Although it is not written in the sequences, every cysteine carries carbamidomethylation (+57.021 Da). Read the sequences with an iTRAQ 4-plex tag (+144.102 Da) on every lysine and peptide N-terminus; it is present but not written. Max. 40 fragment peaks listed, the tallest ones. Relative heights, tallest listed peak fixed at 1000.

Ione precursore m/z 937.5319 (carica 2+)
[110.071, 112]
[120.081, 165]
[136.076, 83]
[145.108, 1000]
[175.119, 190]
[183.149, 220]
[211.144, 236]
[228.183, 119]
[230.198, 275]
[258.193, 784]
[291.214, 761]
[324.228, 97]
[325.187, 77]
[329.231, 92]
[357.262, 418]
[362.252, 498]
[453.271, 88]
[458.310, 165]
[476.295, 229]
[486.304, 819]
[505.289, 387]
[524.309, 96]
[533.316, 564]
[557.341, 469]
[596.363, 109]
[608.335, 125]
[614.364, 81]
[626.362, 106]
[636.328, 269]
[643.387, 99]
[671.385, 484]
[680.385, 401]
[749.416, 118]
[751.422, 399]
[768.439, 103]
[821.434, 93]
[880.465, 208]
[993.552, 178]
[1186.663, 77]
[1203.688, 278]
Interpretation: IVEANPLLEAFGNAK, probability 99%
Molecular formula: C80[13C]6H140N20[15N]2O24
Share of listed intensity explained: 83%
Protein's organism: Mus musculus
Measured neutral mass: 1873.049 Da
Order not shown by the fragments: none
Assigned peaks: 120.081 -> imm. F, 145.108 -> cleaved tag, 183.149 -> internal PL-CO, 211.144 -> internal PL, 230.198 -> a1, 258.193 -> b1, 291.214 -> y1, 324.228 -> internal PLL, 325.187 -> internal NPL, 357.262 -> b2, 362.252 -> y2, 453.271 -> internal PLLE, 458.310 -> a3, 476.295 -> y3, 486.304 -> b3, 524.309 -> internal PLLEA, 533.316 -> y4, 557.341 -> b4, 643.387 -> a5, 671.385 -> b5, 680.385 -> y5, 751.422 -> y6, 768.439 -> b6, 880.465 -> y7, 993.552 -> y8, 1186.663 -> y10-NH3, 1203.688 -> y10

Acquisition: Sample organism: Mus musculus. Sample conditions: material: sperm; itraq mix: Cmtm4 knockout and wild type. Enzyme used for proteolysis: trypsin. Mass spectrometer: Q Exactive.